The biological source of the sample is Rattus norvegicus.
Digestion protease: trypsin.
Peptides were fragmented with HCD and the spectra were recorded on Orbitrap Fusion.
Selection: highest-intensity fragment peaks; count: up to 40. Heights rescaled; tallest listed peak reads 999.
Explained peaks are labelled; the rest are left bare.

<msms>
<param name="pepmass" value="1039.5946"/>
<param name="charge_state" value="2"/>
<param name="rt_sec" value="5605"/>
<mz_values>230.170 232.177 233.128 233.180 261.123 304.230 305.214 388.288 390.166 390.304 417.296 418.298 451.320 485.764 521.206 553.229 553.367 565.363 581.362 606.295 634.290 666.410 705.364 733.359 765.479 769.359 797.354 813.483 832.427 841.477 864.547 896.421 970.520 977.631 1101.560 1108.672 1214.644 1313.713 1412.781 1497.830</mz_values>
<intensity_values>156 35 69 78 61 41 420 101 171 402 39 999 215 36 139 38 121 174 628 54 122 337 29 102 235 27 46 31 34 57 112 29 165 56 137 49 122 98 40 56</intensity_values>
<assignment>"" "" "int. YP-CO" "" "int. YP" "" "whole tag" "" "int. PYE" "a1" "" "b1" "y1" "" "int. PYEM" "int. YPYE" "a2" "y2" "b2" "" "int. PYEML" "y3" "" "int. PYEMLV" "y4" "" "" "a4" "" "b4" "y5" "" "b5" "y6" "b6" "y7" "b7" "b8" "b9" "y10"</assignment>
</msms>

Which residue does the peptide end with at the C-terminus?
Residue: lysine (K).

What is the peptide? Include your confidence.
* [+304.2071]-IYPYEMLVVTNK[+304.2071] | 99%

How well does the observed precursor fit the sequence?
The error is -1.6 ppm relative to the theoretical m/z of 1039.5962.